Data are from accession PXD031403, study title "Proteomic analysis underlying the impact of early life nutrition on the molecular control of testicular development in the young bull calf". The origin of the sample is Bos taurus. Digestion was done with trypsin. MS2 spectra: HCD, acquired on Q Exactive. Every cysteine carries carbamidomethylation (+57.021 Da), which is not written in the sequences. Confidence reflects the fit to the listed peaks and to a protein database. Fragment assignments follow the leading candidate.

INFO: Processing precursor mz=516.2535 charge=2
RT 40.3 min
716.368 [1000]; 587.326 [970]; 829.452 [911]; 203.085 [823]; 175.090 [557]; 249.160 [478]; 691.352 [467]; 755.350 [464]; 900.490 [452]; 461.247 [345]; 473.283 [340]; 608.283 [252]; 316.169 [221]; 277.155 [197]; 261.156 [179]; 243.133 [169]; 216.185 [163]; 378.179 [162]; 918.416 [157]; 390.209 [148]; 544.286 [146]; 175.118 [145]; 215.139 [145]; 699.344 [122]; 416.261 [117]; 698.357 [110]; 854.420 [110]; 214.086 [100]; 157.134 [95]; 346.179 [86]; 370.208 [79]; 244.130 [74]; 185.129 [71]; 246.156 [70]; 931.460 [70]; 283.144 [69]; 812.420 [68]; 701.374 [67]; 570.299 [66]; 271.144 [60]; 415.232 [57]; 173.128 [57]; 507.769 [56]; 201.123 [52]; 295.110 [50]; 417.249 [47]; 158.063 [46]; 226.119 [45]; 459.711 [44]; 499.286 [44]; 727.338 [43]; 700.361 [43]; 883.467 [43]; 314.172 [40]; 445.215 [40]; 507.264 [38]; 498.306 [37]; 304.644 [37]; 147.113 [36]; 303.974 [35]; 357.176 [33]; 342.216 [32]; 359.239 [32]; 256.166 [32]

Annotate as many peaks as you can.
175.118 → y1
249.160 → a2
277.155 → b2
304.644 → y6²⁺
346.179 → y7-CH4SO²⁺
378.179 → y7²⁺
390.209 → y4
459.711 → y8²⁺
461.247 → y5
507.264 → b4-CH4SO
544.286 → y6-CH4SO
608.283 → y6
691.352 → y7-CH4SO
755.350 → y7
854.420 → y8-CH4SO
918.416 → y8

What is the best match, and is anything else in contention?
- IYFM[+15.9949]AGASR (0.99)
Looks chimeric with: MALENGGLAR (2+), giving b2 203.085, y2 246.156, b3 316.169, y3 359.239, y4 416.261, b4 445.215, y5 473.283, y6 587.326, y7 716.368, y8 829.452, y9 900.490